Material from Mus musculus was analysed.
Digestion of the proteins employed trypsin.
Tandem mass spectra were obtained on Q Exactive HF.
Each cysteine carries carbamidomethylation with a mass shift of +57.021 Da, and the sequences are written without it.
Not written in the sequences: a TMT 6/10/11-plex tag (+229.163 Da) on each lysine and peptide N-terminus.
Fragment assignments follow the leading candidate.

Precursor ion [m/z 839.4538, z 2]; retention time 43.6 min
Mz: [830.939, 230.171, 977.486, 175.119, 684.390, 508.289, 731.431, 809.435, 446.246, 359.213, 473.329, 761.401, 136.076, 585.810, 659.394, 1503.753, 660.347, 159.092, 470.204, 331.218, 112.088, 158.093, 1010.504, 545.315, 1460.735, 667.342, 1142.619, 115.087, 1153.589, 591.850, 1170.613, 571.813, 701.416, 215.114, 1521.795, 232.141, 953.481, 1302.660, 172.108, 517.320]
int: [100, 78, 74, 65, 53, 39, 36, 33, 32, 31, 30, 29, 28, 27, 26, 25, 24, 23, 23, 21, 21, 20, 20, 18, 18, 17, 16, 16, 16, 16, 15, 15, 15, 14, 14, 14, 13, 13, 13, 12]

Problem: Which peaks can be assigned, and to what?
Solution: 112.09 (immonium R-NH3); 136.08 (immonium Y); 158.09 (y1-NH3); 159.09 (immonium W); 175.12 (y1); 215.11 (y2-NH3); 230.17 (intact tag); 232.14 (y2); 331.22 (a1); 359.21 (b1); 446.25 (b2); 470.20 (int PGWE); 508.29 (y4); 517.32 (a3); 545.32 (b3); 585.81 (b8++); 660.35 (y11++); 667.34 (b9++); 684.39 (b4-NH3); 701.42 (b4); 830.94 (precursor-NH3++); 977.49 (y8); 1142.62 (a8); 1153.59 (b8-NH3); 1170.61 (b8); 1302.66 (y11-NH3)

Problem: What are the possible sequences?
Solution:
* ESVRPGWEYLGR 99%

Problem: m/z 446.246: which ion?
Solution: The identity of the m/z 446.246 peak is b2: the first 2 residues (ES), charge 1+.

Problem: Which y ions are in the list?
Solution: y1, y2, y4, y8 and y11.

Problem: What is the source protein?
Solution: Protein-cysteine N-palmitoyltransferase HHAT-like protein (Hhatl, Q9D1G3), residues 45 to 56.